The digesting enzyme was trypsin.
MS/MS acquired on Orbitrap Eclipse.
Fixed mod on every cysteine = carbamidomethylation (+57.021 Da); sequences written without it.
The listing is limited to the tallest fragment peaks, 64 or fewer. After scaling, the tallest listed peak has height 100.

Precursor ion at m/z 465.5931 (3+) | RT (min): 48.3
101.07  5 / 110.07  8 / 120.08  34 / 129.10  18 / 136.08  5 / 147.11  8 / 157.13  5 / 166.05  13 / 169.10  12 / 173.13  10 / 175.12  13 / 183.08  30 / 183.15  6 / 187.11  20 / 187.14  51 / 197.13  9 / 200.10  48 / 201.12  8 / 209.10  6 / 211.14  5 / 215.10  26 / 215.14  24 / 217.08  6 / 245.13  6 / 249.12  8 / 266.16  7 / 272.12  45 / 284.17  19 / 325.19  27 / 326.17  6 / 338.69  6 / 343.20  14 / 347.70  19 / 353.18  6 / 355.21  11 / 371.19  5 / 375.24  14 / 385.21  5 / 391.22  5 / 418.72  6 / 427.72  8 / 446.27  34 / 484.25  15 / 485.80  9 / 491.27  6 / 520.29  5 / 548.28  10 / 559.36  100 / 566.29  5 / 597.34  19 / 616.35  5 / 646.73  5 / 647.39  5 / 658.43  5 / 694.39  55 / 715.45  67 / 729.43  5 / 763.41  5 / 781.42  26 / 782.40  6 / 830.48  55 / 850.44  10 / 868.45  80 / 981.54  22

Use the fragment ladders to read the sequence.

Neutral precursor mass: 1393.757 Da, from m/z 465.5931 at charge 3+.

y-ion series, C-terminus onward, starting at 19.018 (water plus a proton):
y1 147.11: +128.09 = K
y2 284.17: +137.06 = H
y3 355.21: +71.04 = A
y4 484.25: +129.04 = E
y5 597.34: +113.09 = L/I
y6 694.39: +97.05 = P
y7 781.42: +87.03 = S
y8 868.45: +87.03 = S
y9 981.54: +113.09 = L/I
End of the y ladder to MH+: 413.22 = an unread stretch

The steps fix <413.22>LSSPLEAHK, where a mass stands for residues that they leave open. L is written for L/I.

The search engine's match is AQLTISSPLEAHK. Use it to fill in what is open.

AQLT weighs 413.227, for the gap of 413.22.
Whole peptide: calculated 1393.757 Da, measured 1393.757.

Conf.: high
Fragment ions: 868.45 [y8] | 694.39 [y6] | 200.10 [b2] | 183.08 [b2-NH3] | 325.19 [int(QLT-H2O)] | 781.42 [y7] | 981.54 [y9] | 347.70 [y6++] | 597.34 [y5] | 284.17 [y2] | 129.10 [y1-H2O] | 484.25 [y4] | 343.20 [int(QLT)] | 355.21 [y3] | 850.44 [y8-H2O] | 548.28 [int(PLEAH)] | 110.07 [H immonium] | 147.11 [y1] | 266.16 [y2-H2O] | 338.69 [y6-H2O++] | 491.27 [y9++] | 101.07 [Q immonium] | 385.21 [int(ISSP)] | 763.41 [y7-H2O] | 391.22 [y7++]
Probably mixed in: VDGVLALSR (2+, m/z 465.27): 175.12 [y1] | 215.10 [b2] | 272.12 [b3] | 371.19 [b4] | 375.24 [y3] | 446.27 [y4] | 559.36 [y5] | 715.45 [y7] | 830.48 [y8]